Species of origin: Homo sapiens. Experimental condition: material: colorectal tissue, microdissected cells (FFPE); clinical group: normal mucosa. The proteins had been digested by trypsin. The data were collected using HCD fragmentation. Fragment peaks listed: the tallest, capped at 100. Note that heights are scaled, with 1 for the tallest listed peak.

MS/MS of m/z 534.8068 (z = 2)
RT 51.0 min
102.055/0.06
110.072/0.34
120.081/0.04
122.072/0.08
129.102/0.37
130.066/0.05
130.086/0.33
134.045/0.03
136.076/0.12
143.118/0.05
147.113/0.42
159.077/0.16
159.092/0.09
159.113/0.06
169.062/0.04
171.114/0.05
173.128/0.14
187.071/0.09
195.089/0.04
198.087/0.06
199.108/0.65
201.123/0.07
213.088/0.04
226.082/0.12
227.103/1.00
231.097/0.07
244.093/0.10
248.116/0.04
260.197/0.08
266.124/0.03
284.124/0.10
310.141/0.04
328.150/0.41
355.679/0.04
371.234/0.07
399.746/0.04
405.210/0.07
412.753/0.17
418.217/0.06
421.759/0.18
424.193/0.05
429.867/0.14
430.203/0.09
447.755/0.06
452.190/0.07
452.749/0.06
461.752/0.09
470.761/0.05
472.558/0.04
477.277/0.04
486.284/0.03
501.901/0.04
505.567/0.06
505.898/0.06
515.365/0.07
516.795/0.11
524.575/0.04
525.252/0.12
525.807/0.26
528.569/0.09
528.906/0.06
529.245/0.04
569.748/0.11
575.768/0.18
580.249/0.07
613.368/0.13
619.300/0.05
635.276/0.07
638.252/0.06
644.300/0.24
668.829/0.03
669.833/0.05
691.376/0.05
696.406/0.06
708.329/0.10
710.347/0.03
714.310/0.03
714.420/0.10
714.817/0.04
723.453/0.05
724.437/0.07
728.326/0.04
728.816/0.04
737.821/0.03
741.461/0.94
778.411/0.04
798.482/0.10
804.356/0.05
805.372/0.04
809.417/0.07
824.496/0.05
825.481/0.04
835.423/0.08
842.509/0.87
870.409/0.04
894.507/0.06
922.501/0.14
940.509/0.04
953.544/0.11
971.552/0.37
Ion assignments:
102.055 imm(E)
129.102 y1-H2O+
130.086 y1-NH3+
147.113 y1+
199.108 a2+
213.088 internal ET-H2O
227.103 b2+
231.097 internal ET
260.197 y2+
310.141 b3-H2O+
328.150 b3+
355.679 b6++
371.234 y6++
405.210 b7++
412.753 y7-H2O++
421.759 y7++
452.749 b8-H2O++
461.752 b8++
477.277 y8-H2O++
486.284 y8++
515.365 y4+
710.347 b6+
723.453 y6-H2O+
724.437 y6-NH3+
741.461 y6+
809.417 b7+
824.496 y7-H2O+
825.481 y7-NH3+
842.509 y7+
894.507 a8+
922.501 b8+
953.544 y8-H2O+
971.552 y8+
Best match: PETPERVLK, probability 0.99
Formula: C47H81N13O15 | Calculated monoisotopic mass: 1067.5975 Da | Precursor mass error: +1.4 ppm | Bonds covered: 7 of 8 | Protein's organism: Homo sapiens | Neutral mass: 1067.599 Da